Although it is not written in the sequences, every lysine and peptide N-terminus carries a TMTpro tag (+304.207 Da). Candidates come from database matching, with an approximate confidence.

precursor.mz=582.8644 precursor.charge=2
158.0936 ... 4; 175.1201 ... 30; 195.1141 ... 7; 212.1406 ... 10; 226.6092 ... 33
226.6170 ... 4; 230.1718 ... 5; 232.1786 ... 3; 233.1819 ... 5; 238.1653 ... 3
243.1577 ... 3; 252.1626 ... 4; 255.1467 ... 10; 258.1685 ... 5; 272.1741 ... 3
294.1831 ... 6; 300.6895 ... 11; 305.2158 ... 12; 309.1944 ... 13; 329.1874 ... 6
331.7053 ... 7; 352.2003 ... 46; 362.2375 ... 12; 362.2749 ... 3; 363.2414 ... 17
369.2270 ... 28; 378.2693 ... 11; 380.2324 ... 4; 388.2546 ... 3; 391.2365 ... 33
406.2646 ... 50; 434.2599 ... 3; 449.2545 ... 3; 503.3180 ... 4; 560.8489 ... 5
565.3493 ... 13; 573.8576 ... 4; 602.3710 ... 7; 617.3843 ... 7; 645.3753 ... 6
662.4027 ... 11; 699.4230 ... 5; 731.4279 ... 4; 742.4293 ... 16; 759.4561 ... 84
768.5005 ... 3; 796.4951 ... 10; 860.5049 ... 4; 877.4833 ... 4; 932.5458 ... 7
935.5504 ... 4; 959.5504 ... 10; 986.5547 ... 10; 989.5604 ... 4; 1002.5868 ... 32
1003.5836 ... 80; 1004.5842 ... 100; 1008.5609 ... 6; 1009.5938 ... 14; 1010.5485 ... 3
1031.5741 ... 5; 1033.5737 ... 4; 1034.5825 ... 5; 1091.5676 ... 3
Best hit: TPPPVPPR, high, 90%
Mods: only the fixed ones; Chemical formula: C48[13C]7H90N12[15N]2O13; Calculated monoisotopic mass: 1163.6987 Da; Precursor error: +13.3 ppm; Cleavages seen: 6 of 7; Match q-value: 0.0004; Stretches of unproven order: P4-V5
Assignments: y1+ = 175.1201; y2+ = 272.1741; y3+ = 369.2270; y5+ = 565.3493; y6+ = 662.4027; y6++ = 331.7053; y7+ = 759.4561; y7++ = 380.2324; b1+ = 406.2646; b2+ = 503.3180; b5+ = 796.4951; y1-NH3+ = 158.0936; y2-NH3+ = 255.1467; y3-NH3+ = 352.2003; y6-NH3+ = 645.3753; y7-NH3+ = 742.4293; a1+ = 378.2693; a5+ = 768.5005; p-H2O++ = 573.8576; internal PPV = 294.1831; internal PPPV = 391.2365; intact tag = 305.2158

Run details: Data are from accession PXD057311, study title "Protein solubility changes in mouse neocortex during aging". This one is from Mus musculus. Neocortex tissue fractions run on short gels, in-gel trypsin digestion, TMT 18-plex labelling, pooling, basic pH reverse phase fractionation, nano C18 LC-MS/MS (90 min gradient) in data-dependent HCD mode on an Orbitrap. Recorded for this sample: run type: fraction series; material: neocortex; fraction: basic pH fraction 54. Digestion: trypsin. Spectra were acquired by HCD fragmentation; the instrument was Orbitrap Exploris 480.